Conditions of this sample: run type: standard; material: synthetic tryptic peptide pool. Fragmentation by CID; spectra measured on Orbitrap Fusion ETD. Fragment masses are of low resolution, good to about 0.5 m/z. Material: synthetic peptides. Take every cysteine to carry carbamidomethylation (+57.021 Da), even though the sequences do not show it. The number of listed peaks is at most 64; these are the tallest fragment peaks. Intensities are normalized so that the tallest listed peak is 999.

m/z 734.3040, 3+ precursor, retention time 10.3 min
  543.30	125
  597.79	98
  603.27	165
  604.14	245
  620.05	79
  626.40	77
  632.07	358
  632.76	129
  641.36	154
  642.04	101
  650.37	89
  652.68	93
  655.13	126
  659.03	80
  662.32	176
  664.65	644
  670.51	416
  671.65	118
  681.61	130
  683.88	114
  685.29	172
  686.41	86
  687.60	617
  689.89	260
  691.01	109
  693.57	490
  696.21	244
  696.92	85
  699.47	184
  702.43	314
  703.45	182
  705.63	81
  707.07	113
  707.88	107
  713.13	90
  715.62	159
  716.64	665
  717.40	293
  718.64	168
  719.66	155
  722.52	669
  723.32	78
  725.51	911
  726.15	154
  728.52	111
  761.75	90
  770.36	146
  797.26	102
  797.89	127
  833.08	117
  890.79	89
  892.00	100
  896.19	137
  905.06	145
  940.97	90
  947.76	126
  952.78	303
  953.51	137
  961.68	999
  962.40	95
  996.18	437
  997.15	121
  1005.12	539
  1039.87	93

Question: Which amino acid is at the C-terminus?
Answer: It is serine (S).

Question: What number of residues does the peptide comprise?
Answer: The peptide has 21 residues.

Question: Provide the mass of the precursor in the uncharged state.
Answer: 2199.890 Da, where the mass equals 3 times (m/z − 1.00728).

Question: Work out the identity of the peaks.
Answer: 770.36 y15^2 | 892.00 y17^2 +KD | 662.32 b6 | 543.30 b10^2 | 664.65 b12^2 +NQ | 797.26 b14^2 +EH | 905.06 b17^2 +ASG | 961.68 b18^2 +I | 1005.12 b19^2 +S | 670.51 b19^3

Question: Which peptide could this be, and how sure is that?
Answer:
- DTSDKDGNHDNQEHASGISSS | 99%

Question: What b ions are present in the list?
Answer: b6, b10, b12, b14, b17, b18 and b19.